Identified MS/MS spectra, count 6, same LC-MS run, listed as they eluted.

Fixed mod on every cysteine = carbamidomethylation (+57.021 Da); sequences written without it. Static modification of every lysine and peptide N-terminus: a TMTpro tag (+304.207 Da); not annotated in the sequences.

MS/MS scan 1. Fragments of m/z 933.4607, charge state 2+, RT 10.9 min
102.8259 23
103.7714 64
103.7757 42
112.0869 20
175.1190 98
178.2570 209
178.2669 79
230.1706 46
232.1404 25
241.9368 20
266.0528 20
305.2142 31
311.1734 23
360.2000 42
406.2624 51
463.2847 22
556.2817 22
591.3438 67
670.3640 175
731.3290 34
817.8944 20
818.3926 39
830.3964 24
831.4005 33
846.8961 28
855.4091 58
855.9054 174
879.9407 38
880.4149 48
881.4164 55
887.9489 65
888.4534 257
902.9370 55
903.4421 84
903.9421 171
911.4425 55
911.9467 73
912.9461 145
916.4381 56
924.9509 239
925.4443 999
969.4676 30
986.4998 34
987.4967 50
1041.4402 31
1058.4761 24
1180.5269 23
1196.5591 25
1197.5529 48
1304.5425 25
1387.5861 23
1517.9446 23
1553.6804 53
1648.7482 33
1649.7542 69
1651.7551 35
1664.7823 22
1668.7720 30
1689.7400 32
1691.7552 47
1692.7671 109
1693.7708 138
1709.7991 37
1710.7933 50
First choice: TGQCECRPNVQGR
Probability correct: 0.99
Formula: C67[13C]7H125N25[15N]2O25S2
Precursor error: +6.0 ppm
Matched intensity: 21%
Protein match: Laminin subunit alpha-2 (Lama2, Q60675)
Location: 930-942
Fragment annotation:
102.8259 23 unknown
103.7714 64 unknown
103.7757 42 unknown
112.0869 20 R-NH3 immonium
175.1190 98 y1
178.2570 209 unknown
178.2669 79 unknown
230.1706 46 unknown
232.1404 25 y2
241.9368 20 unknown
266.0528 20 unknown
305.2142 31 cleaved tag
311.1734 23 unknown
360.2000 42 y3
406.2624 51 b1
463.2847 22 b2
556.2817 22 y5-NH3
591.3438 67 b3
670.3640 175 y6
731.3290 34 unknown
817.8944 20 b11 2+
818.3926 39 b11 2+ iso1
830.3964 24 unknown
831.4005 33 unknown
846.8961 28 unknown
855.4091 58 unknown
855.9054 174 unknown
879.9407 38 unknown
880.4149 48 b5
881.4164 55 unknown
887.9489 65 unknown
888.4534 257 unknown
902.9370 55 unknown
903.4421 84 unknown
903.9421 171 unknown
911.4425 55 unknown
911.9467 73 unknown
912.9461 145 unknown
916.4381 56 unknown
924.9509 239 prec-NH3 2+
925.4443 999 unknown
969.4676 30 y8-NH3
986.4998 34 y8
987.4967 50 unknown
1041.4402 31 unknown
1058.4761 24 unknown
1180.5269 23 unknown
1196.5591 25 b7
1197.5529 48 unknown
1304.5425 25 unknown
1387.5861 23 unknown
1517.9446 23 unknown
1553.6804 53 unknown
1648.7482 33 unknown
1649.7542 69 unknown
1651.7551 35 unknown
1664.7823 22 unknown
1668.7720 30 unknown
1689.7400 32 unknown
1691.7552 47 unknown
1692.7671 109 unknown
1693.7708 138 unknown
1709.7991 37 unknown
1710.7933 50 unknown

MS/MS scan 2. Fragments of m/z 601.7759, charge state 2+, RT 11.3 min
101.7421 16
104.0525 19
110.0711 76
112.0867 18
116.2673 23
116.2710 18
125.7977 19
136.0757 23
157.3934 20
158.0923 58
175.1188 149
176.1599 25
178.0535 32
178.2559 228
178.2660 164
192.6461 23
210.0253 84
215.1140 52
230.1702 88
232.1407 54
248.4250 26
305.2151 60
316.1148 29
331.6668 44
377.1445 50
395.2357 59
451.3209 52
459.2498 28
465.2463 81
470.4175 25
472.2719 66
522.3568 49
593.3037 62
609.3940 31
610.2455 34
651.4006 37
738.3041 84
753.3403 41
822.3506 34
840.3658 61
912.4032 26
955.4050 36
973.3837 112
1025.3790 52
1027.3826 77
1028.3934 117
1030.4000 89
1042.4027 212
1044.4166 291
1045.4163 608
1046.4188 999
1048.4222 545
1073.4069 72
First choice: CQCSMGR
Probability correct: 0.90
Formula: C39[13C]7H80N14[15N]2O15S3
Precursor error: +3.8 ppm
Matched intensity: 15%
Protein match: Complement component C8 alpha chain (C8a, Q8K182)
Location: 517-523
Fragment annotation:
101.7421 16 unknown
104.0525 19 M immonium
110.0711 76 unknown
112.0867 18 R-NH3 immonium
116.2673 23 unknown
116.2710 18 unknown
125.7977 19 unknown
136.0757 23 unknown
157.3934 20 unknown
158.0923 58 y1-NH3
175.1188 149 y1
176.1599 25 unknown
178.0535 32 unknown
178.2559 228 unknown
178.2660 164 unknown
192.6461 23 unknown
210.0253 84 unknown
215.1140 52 y2-NH3
230.1702 88 unknown
232.1407 54 y2
248.4250 26 unknown
305.2151 60 cleaved tag
316.1148 29 unknown
331.6668 44 unknown
377.1445 50 unknown
395.2357 59 unknown
451.3209 52 unknown
459.2498 28 unknown
465.2463 81 b1
470.4175 25 unknown
472.2719 66 unknown
522.3568 49 unknown
593.3037 62 b2
609.3940 31 unknown
610.2455 34 y5
651.4006 37 unknown
738.3041 84 y6
753.3403 41 b3
822.3506 34 b4-H2O
840.3658 61 b4
912.4032 26 unknown
955.4050 36 unknown
973.3837 112 unknown
1025.3790 52 unknown
1027.3826 77 unknown
1028.3934 117 unknown
1030.4000 89 unknown
1042.4027 212 unknown
1044.4166 291 unknown
1045.4163 608 unknown
1046.4188 999 unknown
1048.4222 545 unknown
1073.4069 72 unknown

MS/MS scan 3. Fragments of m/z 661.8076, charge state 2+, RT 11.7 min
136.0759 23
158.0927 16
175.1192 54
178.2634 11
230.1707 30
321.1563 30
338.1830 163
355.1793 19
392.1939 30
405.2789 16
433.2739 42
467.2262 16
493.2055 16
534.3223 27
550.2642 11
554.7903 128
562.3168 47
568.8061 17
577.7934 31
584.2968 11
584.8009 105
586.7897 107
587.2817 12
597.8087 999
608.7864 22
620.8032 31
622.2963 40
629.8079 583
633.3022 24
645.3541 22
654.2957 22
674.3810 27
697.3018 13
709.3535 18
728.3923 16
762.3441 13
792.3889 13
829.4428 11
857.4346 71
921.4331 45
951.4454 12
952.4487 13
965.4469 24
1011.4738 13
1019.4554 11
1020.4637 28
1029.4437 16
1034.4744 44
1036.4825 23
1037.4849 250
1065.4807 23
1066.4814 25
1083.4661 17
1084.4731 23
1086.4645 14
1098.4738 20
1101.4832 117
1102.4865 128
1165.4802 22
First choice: QEM[Oxidation]M[Oxidation]EYR
Probability correct: 0.90
Formula: C48[13C]7H88N12[15N]2O19S2
Precursor error: +3.0 ppm
Matched intensity: 30%
Protein match: Desmin (Des, P31001)
Location: 318-324
Fragment annotation:
136.0759 23 Y immonium
158.0927 16 y1-NH3
175.1192 54 y1
178.2634 11 unknown
230.1707 30 unknown
321.1563 30 y2-NH3
338.1830 163 y2
355.1793 19 unknown
392.1939 30 unknown
405.2789 16 a1
433.2739 42 b1
467.2262 16 y3
493.2055 16 unknown
534.3223 27 a2
550.2642 11 y4-CH4SO
554.7903 128 unknown
562.3168 47 b2
568.8061 17 unknown
577.7934 31 unknown
584.2968 11 unknown
584.8009 105 unknown
586.7897 107 unknown
587.2817 12 unknown
597.8087 999 unknown
608.7864 22 unknown
620.8032 31 unknown
622.2963 40 unknown
629.8079 583 prec-CH4SO 2+
633.3022 24 unknown
645.3541 22 b3-CH4SO
654.2957 22 unknown
674.3810 27 unknown
697.3018 13 y5-CH4SO
709.3535 18 b3
728.3923 16 unknown
762.3441 13 unknown
792.3889 13 b4-CH4SO
829.4428 11 unknown
857.4346 71 unknown
921.4331 45 b5-CH4SO
951.4454 12 unknown
952.4487 13 unknown
965.4469 24 unknown
1011.4738 13 unknown
1019.4554 11 unknown
1020.4637 28 unknown
1029.4437 16 unknown
1034.4744 44 unknown
1036.4825 23 unknown
1037.4849 250 unknown
1065.4807 23 unknown
1066.4814 25 unknown
1083.4661 17 unknown
1084.4731 23 unknown
1086.4645 14 unknown
1098.4738 20 unknown
1101.4832 117 unknown
1102.4865 128 unknown
1165.4802 22 unknown

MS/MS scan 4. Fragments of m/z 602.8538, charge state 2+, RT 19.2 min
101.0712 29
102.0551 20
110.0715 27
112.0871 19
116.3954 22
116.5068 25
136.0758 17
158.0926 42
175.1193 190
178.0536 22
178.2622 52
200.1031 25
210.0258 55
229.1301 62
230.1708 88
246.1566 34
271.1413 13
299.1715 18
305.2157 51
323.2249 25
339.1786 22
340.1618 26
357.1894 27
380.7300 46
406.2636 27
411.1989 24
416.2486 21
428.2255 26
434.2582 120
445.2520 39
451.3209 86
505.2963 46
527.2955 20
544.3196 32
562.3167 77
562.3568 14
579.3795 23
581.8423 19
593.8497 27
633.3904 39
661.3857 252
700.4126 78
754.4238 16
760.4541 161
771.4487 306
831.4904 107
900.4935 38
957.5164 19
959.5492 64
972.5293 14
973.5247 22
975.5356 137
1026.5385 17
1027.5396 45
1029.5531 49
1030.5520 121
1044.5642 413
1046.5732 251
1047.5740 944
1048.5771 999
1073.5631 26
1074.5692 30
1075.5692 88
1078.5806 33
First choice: EAGVVAQAR
Probability correct: 0.99
Formula: C45[13C]7H90N14[15N]2O16
Precursor error: +2.8 ppm
Matched intensity: 33%
Protein match: NAD-capped RNA hydrolase NUDT12 (Nudt12, Q9DCN1)
Location: 264-272
Fragment annotation:
101.0712 29 Q immonium
102.0551 20 E immonium
110.0715 27 unknown
112.0871 19 R-NH3 immonium
116.3954 22 unknown
116.5068 25 unknown
136.0758 17 unknown
158.0926 42 y1-NH3
175.1193 190 y1
178.0536 22 unknown
178.2622 52 unknown
200.1031 25 unknown
210.0258 55 unknown
229.1301 62 y2-NH3
230.1708 88 unknown
246.1566 34 y2
271.1413 13 int(AQA)
299.1715 18 int(VAQ)
305.2157 51 cleaved tag
323.2249 25 unknown
339.1786 22 unknown
340.1618 26 unknown
357.1894 27 y3-NH3
380.7300 46 unknown
406.2636 27 a1
411.1989 24 unknown
416.2486 21 unknown
428.2255 26 y4-NH3
434.2582 120 b1
445.2520 39 y4
451.3209 86 unknown
505.2963 46 b2
527.2955 20 y5-NH3
544.3196 32 y5
562.3167 77 b3
562.3568 14 unknown
579.3795 23 unknown
581.8423 19 unknown
593.8497 27 prec-H2O 2+
633.3904 39 a4
661.3857 252 b4
700.4126 78 y7
754.4238 16 y8-NH3
760.4541 161 b5
771.4487 306 y8
831.4904 107 b6
900.4935 38 unknown
957.5164 19 unknown
959.5492 64 b7
972.5293 14 unknown
973.5247 22 unknown
975.5356 137 unknown
1026.5385 17 unknown
1027.5396 45 unknown
1029.5531 49 unknown
1030.5520 121 unknown
1044.5642 413 unknown
1046.5732 251 unknown
1047.5740 944 unknown
1048.5771 999 unknown
1073.5631 26 unknown
1074.5692 30 unknown
1075.5692 88 unknown
1078.5806 33 unknown

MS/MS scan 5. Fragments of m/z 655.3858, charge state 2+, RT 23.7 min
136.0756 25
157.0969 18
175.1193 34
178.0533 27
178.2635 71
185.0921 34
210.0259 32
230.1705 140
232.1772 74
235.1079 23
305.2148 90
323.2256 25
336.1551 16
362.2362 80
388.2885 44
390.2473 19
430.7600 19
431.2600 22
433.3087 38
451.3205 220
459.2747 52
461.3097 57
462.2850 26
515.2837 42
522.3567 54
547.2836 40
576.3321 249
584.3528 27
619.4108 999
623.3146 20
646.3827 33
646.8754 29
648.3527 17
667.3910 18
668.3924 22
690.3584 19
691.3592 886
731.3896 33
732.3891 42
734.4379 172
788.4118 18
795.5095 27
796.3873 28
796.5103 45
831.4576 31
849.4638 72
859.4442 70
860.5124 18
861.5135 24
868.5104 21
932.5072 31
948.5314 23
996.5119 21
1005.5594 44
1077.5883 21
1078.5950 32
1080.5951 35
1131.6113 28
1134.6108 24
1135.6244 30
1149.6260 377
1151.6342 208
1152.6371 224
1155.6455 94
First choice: GVDDPAK
Probability correct: 0.99
Formula: C45[13C]14H98N10[15N]4O18
Precursor error: +2.7 ppm
Matched intensity: 57%
Protein match: Carboxylesterase 1C (Ces1c, P23953)
Location: 393-399
Fragment annotation:
136.0756 25 unknown
157.0969 18 unknown
175.1193 34 unknown
178.0533 27 unknown
178.2635 71 unknown
185.0921 34 unknown
210.0259 32 unknown
230.1705 140 unknown
232.1772 74 unknown
235.1079 23 unknown
305.2148 90 cleaved tag
323.2256 25 unknown
336.1551 16 unknown
362.2362 80 b1
388.2885 44 unknown
390.2473 19 unknown
430.7600 19 unknown
431.2600 22 unknown
433.3087 38 a2
451.3205 220 y1
459.2747 52 unknown
461.3097 57 b2
462.2850 26 unknown
515.2837 42 unknown
522.3567 54 y2
547.2836 40 unknown
576.3321 249 b3
584.3528 27 unknown
619.4108 999 y3
623.3146 20 unknown
646.3827 33 prec-H2O 2+
646.8754 29 prec-NH3 2+
648.3527 17 unknown
667.3910 18 unknown
668.3924 22 unknown
690.3584 19 unknown
691.3592 886 b4
731.3896 33 unknown
732.3891 42 unknown
734.4379 172 y4
788.4118 18 b5
795.5095 27 unknown
796.3873 28 unknown
796.5103 45 unknown
831.4576 31 y5-H2O
849.4638 72 y5
859.4442 70 b6
860.5124 18 unknown
861.5135 24 unknown
868.5104 21 unknown
932.5072 31 unknown
948.5314 23 y6
996.5119 21 unknown
1005.5594 44 unknown
1077.5883 21 unknown
1078.5950 32 unknown
1080.5951 35 unknown
1131.6113 28 unknown
1134.6108 24 unknown
1135.6244 30 unknown
1149.6260 377 unknown
1151.6342 208 unknown
1152.6371 224 unknown
1155.6455 94 unknown

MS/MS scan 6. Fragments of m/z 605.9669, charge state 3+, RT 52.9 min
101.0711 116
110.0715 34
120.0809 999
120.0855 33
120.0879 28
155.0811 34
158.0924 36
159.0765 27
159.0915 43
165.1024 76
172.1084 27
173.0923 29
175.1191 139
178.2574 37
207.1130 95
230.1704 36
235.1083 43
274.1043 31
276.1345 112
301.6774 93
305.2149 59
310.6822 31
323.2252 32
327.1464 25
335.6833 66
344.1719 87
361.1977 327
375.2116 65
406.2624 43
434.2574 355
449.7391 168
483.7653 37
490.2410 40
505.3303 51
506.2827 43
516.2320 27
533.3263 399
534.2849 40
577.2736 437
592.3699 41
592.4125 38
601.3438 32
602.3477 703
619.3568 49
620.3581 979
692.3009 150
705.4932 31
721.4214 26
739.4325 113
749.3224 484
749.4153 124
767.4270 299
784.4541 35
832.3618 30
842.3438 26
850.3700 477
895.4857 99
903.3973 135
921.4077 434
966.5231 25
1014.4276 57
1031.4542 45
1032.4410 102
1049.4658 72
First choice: EVSFQATGDSEWR
Probability correct: 0.99
Formula: C73[13C]7H119N19[15N]2O27
Precursor error: +1.6 ppm
Matched intensity: 87%
Protein match: Complement component 1 Q subcomponent-binding protein, mitochondrial (C1qbp, O35658)
Location: 204-216
Fragment annotation:
101.0711 116 Q immonium
110.0715 34 unknown
120.0809 999 F immonium
120.0855 33 unknown
120.0879 28 unknown
155.0811 34 int(AT-H2O)
158.0924 36 y1-NH3
159.0765 27 int(TG)
159.0915 43 W immonium
165.1024 76 unknown
172.1084 27 unknown
173.0923 29 int(AT)
175.1191 139 y1
178.2574 37 unknown
207.1130 95 int(SF-CO)
230.1704 36 unknown
235.1083 43 int(SF)
274.1043 31 int(TGD)
276.1345 112 int(FQ)
301.6774 93 unknown
305.2149 59 cleaved tag
310.6822 31 unknown
323.2252 32 unknown
327.1464 25 unknown
335.6833 66 unknown
344.1719 87 y2-NH3
361.1977 327 y2
375.2116 65 unknown
406.2624 43 a1
434.2574 355 b1
449.7391 168 unknown
483.7653 37 unknown
490.2410 40 y3
505.3303 51 a2
506.2827 43 unknown
516.2320 27 y9-H2O 2+
533.3263 399 b2
534.2849 40 unknown
577.2736 437 y4
592.3699 41 unknown
592.4125 38 unknown
601.3438 32 unknown
602.3477 703 b3-H2O
619.3568 49 unknown
620.3581 979 b3
692.3009 150 y5
705.4932 31 unknown
721.4214 26 unknown
739.4325 113 a4
749.3224 484 y6
749.4153 124 b4-H2O
767.4270 299 b4
784.4541 35 unknown
832.3618 30 y7-H2O
842.3438 26 unknown
850.3700 477 y7
895.4857 99 b5
903.3973 135 y8-H2O
921.4077 434 y8
966.5231 25 b6
1014.4276 57 unknown
1031.4542 45 y9-H2O
1032.4410 102 y9-NH3
1049.4658 72 y9

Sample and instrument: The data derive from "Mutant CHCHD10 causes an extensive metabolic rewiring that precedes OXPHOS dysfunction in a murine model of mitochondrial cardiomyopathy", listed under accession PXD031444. Derived from Mus musculus. Recorded for this sample: material: heart. The protein sample was treated with trypsin for digestion. The mass spectrometer used was Orbitrap Fusion Lumos, with HCD as the fragmentation method.